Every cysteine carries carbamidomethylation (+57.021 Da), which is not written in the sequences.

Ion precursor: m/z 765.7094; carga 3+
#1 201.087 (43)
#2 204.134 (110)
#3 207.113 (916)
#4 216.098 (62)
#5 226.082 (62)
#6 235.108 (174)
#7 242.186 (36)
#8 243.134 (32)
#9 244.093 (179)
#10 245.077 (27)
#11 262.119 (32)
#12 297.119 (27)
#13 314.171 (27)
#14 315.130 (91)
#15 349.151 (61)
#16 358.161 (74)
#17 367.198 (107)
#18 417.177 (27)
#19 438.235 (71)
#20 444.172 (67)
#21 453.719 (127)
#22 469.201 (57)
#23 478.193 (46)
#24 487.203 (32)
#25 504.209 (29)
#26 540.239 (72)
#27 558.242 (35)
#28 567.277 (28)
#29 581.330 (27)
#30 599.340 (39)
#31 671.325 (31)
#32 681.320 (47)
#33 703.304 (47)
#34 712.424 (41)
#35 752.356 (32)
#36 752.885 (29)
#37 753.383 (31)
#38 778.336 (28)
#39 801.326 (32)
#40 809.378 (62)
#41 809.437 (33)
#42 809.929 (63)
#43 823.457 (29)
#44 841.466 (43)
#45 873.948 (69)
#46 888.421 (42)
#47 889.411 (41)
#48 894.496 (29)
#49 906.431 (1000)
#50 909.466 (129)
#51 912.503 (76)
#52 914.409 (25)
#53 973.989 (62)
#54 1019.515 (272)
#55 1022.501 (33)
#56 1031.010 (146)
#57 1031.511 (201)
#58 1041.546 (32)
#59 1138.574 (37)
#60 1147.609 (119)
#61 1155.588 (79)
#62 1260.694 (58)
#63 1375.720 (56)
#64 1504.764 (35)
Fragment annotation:
* 204.134 = y(2)
* 367.198 = y(3)
* 438.235 = y(4)
* 567.277 = y(5)
* 681.320 = y(6)
* 752.356 = y(7)
* 809.378 = y(8)
* 906.431 = y(9)
* 453.719 = y(9)^2+
* 1019.515 = y(10)
* 1147.609 = y(11)
* 1260.694 = y(12)
* 1375.720 = y(13)
* 1504.764 = y(14)
* 752.885 = y(14)^2+
* 873.948 = y(16)^2+
* 909.466 = y(17)^2+
* 973.989 = y(18)^2+
* 1031.010 = y(19)^2+
* 235.108 = b(2)
* 349.151 = b(3)
* 478.193 = b(4)
* 888.421 = y(9)-H2O
* 889.411 = y(9)-NH3
* 1022.501 = y(19)-NH3^2+
* 207.113 = a(2)
* 201.087 = int EA
* 216.098 = int NE-CO
* 226.082 = int NE-H2O
* 242.186 = int LK
* 243.134 = int EL
* 244.093 = int NE
* 245.077 = int ED
* 262.119 = int FN
* 297.119 = int NEA-H2O
* 314.171 = int AEL
* 315.130 = int NEA
* 358.161 = int LED
* 444.172 = int NEAE
* 469.201 = int PGANE
* 487.203 = int ELED
* 540.239 = int PGANEA
* 753.383 = y(14)^2+ 13C
* 1031.511 = y(19)^2+ 13C
Peptide call: SFNEAELEDLKLPGANEAYGK
Assignment confidence: 99%
Molecular formula: C101H155N25O36
Precursor mass error: -0.1 ppm
Matched intensity: 87%
Species: Chaetomium thermophilum
Observed mass: 2294.106 Da
Residues the ladder does not order: S1-F2, E6-L7, G20-K21

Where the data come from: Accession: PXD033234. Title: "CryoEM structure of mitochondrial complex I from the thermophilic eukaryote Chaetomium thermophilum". Sample source (organism): Thermochaetoides thermophila. The sample: material: purified mitochondrial complex I. Digestion was done with trypsin. Precursors were fragmented using HCD; instrument: Orbitrap Fusion Lumos.